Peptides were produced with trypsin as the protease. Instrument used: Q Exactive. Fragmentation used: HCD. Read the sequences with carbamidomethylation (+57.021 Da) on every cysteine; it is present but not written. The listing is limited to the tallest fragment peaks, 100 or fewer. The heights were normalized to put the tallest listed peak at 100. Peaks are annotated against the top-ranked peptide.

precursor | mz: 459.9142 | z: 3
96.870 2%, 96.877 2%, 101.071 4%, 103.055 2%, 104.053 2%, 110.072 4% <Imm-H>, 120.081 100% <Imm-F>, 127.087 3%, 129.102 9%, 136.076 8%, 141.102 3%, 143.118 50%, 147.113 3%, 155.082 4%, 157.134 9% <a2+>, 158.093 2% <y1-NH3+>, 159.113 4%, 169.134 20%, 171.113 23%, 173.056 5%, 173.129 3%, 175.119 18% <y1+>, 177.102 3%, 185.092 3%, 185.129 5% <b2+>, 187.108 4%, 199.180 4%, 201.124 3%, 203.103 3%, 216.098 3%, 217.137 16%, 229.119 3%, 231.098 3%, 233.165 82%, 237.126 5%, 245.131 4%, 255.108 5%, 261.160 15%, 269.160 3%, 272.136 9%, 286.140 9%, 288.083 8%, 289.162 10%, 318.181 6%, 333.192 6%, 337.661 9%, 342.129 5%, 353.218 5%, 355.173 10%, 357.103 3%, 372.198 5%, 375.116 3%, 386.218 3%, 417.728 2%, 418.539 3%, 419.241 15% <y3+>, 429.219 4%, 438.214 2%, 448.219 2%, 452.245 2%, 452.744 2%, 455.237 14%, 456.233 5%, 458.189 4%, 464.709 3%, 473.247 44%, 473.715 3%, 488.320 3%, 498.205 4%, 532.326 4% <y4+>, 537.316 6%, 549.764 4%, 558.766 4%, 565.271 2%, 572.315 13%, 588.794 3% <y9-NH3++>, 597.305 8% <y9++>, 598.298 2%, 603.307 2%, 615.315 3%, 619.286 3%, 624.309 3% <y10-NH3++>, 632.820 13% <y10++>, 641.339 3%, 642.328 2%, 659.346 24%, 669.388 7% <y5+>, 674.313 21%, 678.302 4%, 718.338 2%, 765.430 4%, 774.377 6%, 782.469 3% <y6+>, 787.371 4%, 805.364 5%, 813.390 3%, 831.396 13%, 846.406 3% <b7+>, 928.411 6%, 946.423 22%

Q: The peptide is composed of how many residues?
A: 11 residues in total.

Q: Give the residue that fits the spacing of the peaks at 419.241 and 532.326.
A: Here the gap is 113.085, a match for leucine or isoleucine (L/I) with its residue mass of 113.084.

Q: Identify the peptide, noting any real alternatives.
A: LACNHLHIPFR (99%)

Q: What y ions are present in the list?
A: y1, y3, y4, y5, y6, y9 and y10.

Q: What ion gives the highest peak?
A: The peak at m/z 120.081 is Imm-F: the immonium ion of phenylalanine.

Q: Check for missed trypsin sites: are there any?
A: None were missed.

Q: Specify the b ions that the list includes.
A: b2 and b7.